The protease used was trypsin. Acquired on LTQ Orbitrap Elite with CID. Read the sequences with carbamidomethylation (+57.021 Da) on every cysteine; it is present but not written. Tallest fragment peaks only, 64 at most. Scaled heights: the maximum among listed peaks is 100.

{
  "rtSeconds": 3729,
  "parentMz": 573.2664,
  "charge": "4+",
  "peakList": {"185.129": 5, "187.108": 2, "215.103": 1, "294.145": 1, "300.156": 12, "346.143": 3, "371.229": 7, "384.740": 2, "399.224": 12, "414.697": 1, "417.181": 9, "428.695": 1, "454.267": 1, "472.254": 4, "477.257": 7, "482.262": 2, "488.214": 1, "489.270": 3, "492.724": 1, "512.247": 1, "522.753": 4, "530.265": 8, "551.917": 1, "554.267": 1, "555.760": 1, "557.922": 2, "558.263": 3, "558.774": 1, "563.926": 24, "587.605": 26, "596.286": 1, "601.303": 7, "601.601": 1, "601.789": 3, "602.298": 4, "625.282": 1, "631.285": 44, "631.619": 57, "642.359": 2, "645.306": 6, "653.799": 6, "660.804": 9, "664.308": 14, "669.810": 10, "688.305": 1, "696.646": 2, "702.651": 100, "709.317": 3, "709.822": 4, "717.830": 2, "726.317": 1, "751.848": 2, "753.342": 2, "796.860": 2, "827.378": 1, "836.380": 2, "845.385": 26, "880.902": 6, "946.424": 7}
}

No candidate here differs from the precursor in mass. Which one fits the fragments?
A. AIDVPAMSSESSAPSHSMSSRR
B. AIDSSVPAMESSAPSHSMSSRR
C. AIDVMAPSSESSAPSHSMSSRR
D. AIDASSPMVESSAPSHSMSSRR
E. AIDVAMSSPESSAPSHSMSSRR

The answer is C.

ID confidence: 99%
What each peak is: 185.129 = b2, 187.108 = int(DV-CO), 215.103 = int(DV), 300.156 = b3, 346.143 = int(DVM), 371.229 = a4, 399.224 = b4, 417.181 = int(DVMA), 522.753 = y9^2+, 530.265 = b5, 563.926 = y16^3+, 587.605 = y17^3+, 601.303 = b6, 601.789 = y11^2+, 631.285 = y18^3+, 631.619 = y18^3+ 13C, 645.306 = y12^2+, 664.308 = y19^3+, 702.651 = y20^3+, 709.822 = y13^2+, 753.342 = y14^2+, 796.860 = y15^2+, 836.380 = y16-H2O^2+, 845.385 = y16^2+, 880.902 = y17^2+, 946.424 = y18^2+